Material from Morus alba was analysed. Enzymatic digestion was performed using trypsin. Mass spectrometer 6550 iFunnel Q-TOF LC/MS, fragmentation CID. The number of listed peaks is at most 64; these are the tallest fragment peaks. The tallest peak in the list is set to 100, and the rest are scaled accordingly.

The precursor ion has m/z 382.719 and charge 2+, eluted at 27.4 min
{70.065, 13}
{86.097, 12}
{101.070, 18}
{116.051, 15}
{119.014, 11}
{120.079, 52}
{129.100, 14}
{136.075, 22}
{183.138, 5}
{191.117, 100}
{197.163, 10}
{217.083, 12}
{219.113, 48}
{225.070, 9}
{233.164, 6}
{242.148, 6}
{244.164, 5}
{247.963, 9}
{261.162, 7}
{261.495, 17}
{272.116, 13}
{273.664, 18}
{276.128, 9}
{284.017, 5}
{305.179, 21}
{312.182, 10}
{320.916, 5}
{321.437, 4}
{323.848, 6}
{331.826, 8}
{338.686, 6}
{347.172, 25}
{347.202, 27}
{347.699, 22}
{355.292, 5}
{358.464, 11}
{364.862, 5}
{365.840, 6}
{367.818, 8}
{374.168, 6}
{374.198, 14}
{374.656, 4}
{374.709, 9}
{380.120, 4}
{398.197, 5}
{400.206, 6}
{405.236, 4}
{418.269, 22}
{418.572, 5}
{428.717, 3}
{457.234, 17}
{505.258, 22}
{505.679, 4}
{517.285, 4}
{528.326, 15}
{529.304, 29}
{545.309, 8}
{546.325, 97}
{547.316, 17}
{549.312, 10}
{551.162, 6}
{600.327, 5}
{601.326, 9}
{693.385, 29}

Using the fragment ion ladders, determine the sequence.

Given a precursor m/z of 382.719 and a charge of 2+, the neutral mass equals 763.423 Da.

y ladder (C-terminus first), start = water + proton (19.018):
y(n) 305.179: +286.161 = a stretch of undetermined residues
y(n) 418.269: +113.090 = L/I
y(n) 546.325: +128.056 = Q
y(n) 693.385: +147.060 = F
From the final y ion to the full peptide (MH+): 71.05 = A

b ladder from the N-terminus, baseline proton = 1.007:
b2 219.113: +218.106 = perhaps A + F (order unknown)
b3 347.172: +128.059 = Q
b5 517.285: +170.113 = perhaps A + V, or G + L/I (order unknown)
Delta mass, final b ion to full peptide (MH+ minus water): 229.14 = perhaps K + T (order unknown)

Across the two ladders, b 517.285 to the complement of y 305.179: 57.03 = G

That gives AFQLG[gap 229.14]; these steps do not settle the rest. L = Leu or Ile.

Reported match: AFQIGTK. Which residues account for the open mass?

- TK: calculated 229.143, observed 229.14
Total: 763.423 Da calculated, 763.423 Da from the precursor.

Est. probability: 0.95
Marked peaks: 305.18 = y3 | 418.27 = y4 | 546.33 = y5 | 273.66 = y5 2+ | 693.39 = y6 | 347.20 = y6 2+ | 219.11 = b2 | 347.17 = b3 | 517.29 = b5 | 529.30 = y5-NH3 | 338.69 = y6-NH3 2+ | 191.12 = a2 | 374.20 = precursor-NH3 2+ | 242.15 = internal-QI | 86.10 = imm. L/I | 101.07 = imm. Q | 120.08 = imm. F